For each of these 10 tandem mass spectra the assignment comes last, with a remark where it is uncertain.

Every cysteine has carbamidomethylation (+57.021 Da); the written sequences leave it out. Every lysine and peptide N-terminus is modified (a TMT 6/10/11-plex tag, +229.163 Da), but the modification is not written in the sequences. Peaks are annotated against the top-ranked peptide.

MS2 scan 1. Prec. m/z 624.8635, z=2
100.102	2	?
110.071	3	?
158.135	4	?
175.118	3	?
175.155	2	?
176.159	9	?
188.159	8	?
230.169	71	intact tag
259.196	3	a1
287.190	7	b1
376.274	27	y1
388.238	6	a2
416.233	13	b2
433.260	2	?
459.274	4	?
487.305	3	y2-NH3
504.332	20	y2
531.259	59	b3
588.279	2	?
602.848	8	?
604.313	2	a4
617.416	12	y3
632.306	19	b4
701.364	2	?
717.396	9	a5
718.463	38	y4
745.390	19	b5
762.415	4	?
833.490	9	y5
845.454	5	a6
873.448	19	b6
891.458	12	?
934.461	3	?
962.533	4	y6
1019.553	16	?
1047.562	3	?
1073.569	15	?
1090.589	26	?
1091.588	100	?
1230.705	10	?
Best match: GEDTLQK, probability 0.95
Chemical formula: C48[13C]8H95N11[15N]2O18; Mass error: -0.2 ppm; Protein: Laminin subunit gamma-1 (NEMVEDRAFT_v1g119462, A7SIF3); Location: 1340-1346

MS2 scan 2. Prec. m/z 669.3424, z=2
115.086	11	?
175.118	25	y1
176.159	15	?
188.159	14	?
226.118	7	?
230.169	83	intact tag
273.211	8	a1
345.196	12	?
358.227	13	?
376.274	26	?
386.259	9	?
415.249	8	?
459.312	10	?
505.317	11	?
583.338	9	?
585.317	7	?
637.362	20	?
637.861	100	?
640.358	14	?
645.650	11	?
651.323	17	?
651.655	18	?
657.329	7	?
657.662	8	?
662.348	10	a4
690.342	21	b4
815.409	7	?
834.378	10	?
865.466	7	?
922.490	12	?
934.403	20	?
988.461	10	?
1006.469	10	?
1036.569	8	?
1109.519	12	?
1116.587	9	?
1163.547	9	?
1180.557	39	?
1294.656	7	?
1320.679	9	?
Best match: ACTQPQTFR, probability 0.35

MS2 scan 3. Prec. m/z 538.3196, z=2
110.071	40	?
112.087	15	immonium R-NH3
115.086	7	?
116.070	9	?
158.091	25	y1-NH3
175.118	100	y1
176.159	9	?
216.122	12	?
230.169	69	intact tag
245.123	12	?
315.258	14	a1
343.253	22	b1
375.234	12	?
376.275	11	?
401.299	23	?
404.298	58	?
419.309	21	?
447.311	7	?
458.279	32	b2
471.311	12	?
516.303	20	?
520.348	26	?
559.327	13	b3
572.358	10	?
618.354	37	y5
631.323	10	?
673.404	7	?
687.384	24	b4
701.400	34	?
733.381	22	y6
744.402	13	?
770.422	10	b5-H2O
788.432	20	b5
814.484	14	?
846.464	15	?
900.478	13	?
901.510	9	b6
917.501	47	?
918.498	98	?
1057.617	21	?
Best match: LDTQTLR, probability 0.90
Chemical formula: C43[13C]4H83N12[15N]O15; Mass error: +1.0 ppm; Protein: Macrophage mannose receptor 1-like (NEMVEDRAFT_v1g196785, A7RGD7); Location: 801-807

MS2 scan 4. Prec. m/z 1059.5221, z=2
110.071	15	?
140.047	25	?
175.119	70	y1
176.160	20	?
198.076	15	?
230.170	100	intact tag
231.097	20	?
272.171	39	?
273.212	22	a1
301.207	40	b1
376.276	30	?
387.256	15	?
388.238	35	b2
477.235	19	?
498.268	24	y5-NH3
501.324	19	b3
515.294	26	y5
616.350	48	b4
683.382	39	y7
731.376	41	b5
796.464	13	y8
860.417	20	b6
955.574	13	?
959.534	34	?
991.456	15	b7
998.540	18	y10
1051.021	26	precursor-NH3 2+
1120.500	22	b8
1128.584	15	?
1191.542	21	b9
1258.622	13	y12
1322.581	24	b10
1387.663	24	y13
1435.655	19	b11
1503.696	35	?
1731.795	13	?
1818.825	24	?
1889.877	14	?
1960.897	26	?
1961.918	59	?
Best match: ASLDDEMEAMLPAPGSVR, probability 0.99
Chemical formula: C86[13C]4H149N22[15N]O31S2; Mass error: -1.9 ppm; Protein: Uncharacterized protein (NEMVEDRAFT_v1g215617, A7SPX5); Location: 1358-1375

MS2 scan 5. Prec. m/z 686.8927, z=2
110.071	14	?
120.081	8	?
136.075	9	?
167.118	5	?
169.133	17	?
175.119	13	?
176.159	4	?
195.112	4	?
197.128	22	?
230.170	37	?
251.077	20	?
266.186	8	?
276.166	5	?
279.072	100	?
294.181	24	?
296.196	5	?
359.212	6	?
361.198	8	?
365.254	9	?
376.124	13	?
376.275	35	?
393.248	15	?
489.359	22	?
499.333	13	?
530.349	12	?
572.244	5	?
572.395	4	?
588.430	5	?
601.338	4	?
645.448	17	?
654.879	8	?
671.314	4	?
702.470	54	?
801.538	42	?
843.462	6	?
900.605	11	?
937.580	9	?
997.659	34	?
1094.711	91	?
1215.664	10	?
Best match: no peptide assigned

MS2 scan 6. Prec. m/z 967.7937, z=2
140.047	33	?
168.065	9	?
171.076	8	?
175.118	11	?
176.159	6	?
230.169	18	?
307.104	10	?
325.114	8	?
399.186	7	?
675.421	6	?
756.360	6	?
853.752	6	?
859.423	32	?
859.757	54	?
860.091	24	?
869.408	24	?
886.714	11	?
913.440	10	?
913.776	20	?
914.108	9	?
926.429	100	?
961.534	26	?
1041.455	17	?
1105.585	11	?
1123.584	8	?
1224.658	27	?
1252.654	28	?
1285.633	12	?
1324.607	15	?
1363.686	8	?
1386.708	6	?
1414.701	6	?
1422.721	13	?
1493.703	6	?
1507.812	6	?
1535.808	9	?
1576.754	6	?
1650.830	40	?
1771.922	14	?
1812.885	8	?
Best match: no confident match

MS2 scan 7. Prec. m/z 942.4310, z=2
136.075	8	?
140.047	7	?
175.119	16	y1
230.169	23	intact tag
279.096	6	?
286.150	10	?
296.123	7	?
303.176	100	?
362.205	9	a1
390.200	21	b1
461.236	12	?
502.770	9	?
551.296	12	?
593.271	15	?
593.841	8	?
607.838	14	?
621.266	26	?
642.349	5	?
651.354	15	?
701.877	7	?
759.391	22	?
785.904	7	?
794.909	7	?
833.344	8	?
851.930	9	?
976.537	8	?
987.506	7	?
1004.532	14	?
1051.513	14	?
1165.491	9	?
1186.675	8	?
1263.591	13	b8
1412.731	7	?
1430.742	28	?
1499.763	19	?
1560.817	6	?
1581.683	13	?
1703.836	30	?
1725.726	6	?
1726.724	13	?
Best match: CTNWEVMLCGNDR, probability 0.40

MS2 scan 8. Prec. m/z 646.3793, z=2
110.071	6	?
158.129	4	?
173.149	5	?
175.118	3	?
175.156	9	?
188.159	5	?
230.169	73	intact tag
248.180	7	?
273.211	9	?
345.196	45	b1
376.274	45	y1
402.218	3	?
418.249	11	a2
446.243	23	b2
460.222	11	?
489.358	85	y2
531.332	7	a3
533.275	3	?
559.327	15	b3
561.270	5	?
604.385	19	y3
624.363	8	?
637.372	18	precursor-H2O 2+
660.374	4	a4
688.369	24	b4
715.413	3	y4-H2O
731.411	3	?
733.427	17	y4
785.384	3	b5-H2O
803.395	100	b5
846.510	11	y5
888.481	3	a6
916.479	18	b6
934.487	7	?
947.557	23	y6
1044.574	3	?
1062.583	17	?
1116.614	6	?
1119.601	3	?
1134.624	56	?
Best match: DTLEDLK, probability 0.65; alternatively DTLEDIK, probability 0.30
I/L variants: identical fragment masses.

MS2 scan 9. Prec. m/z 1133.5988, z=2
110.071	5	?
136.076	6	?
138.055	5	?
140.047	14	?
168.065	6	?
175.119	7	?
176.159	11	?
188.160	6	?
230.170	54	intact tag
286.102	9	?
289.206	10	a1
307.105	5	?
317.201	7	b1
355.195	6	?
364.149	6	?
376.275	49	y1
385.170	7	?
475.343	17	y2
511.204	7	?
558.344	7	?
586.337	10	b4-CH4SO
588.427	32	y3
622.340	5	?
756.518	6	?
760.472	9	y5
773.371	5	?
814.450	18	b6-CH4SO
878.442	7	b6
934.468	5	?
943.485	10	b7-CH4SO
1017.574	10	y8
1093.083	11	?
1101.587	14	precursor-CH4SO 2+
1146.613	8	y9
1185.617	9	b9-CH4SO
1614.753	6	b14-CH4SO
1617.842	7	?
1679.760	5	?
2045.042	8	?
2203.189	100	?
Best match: SM(ox)SVLDEIEAGEGDIVK, probability 0.95
Chemical formula: C91[13C]8H166N20[15N]2O35S; Mass error: +0.6 ppm; Protein: Ubiquitin conjugation factor E4 A (NEMVEDRAFT_v1g240861, A7RUX2); Location: 149-165

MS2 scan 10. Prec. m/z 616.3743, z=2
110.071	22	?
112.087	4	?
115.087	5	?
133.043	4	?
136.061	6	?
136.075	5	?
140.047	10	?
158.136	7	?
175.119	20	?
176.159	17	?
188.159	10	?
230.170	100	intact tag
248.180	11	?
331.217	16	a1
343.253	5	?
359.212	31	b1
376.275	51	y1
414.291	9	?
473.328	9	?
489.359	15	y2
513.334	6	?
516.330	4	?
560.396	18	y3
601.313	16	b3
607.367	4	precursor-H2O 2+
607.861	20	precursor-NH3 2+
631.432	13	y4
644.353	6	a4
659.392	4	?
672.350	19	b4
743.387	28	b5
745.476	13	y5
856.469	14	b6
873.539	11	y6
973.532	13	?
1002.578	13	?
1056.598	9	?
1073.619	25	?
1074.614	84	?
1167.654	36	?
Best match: EQNAALK, probability 0.95
Chemical formula: C48[13C]8H96N12[15N]2O16; Mass error: +0.2 ppm; Protein: Uncharacterized protein (NEMVEDRAFT_v1g211132, A7SER3); Location: 127-133

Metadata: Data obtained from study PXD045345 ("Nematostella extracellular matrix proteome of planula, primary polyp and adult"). The sample was taken from Nematostella vectensis. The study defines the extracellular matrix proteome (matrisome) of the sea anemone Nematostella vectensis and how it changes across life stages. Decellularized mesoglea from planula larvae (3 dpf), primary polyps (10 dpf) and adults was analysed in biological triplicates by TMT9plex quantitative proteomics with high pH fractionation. The proteins were cleaved with trypsin. The experiment used Q Exactive as its mass spectrometer.